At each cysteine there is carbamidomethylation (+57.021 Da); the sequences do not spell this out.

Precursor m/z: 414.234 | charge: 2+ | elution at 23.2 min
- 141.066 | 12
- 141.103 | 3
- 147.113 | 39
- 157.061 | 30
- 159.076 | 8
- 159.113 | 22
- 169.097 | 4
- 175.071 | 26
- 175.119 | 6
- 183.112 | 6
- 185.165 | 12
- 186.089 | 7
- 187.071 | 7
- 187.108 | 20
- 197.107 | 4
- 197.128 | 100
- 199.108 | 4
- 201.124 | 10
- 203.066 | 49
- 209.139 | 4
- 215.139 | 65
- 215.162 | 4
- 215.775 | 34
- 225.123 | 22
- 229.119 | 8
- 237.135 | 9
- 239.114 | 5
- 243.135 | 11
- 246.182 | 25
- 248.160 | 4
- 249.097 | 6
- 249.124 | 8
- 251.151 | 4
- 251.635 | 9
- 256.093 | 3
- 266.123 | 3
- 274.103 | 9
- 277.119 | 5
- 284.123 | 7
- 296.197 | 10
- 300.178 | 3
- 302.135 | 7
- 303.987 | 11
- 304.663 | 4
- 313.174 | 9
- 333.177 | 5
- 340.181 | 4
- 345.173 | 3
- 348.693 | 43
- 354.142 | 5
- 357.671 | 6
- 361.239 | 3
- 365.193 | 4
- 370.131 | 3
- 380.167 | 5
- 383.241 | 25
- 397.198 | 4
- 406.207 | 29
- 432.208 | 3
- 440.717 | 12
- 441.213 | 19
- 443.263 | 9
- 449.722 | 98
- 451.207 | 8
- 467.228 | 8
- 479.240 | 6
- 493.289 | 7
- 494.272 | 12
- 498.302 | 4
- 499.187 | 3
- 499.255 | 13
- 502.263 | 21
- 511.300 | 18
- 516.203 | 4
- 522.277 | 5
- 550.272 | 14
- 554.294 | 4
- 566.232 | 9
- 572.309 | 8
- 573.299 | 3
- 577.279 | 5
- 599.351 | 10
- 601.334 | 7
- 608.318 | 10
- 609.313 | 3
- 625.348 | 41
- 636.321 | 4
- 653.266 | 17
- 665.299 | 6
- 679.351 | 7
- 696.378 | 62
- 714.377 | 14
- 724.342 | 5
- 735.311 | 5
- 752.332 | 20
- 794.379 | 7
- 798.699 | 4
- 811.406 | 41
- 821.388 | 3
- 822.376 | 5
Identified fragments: y6-H2O (696.378), y6-H2O^2 (348.693), y1 (147.113), y6 (714.377), a2 (201.124), y5 (599.351), b2 (229.119), b4 (467.228), y4 (498.302), y2 (248.160), y5^2 (300.178), y3 (361.239)
Proposed peptides:
#1 LDTHITK: firm
Mods: none | Molecular formula: C36H62N10O12 | Bond coverage: 6 of 6 | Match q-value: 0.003 | Protein: Tubulin tyrosine ligase like 12 (TTLL12, Q08E58) | Protein's organism: Bos taurus | Measured neutral mass: 826.453 Da

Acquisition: The sample was prepared from Bos taurus. Sample conditions: material: testes parenchyma. Protease: trypsin. Measured on Q Exactive (HCD).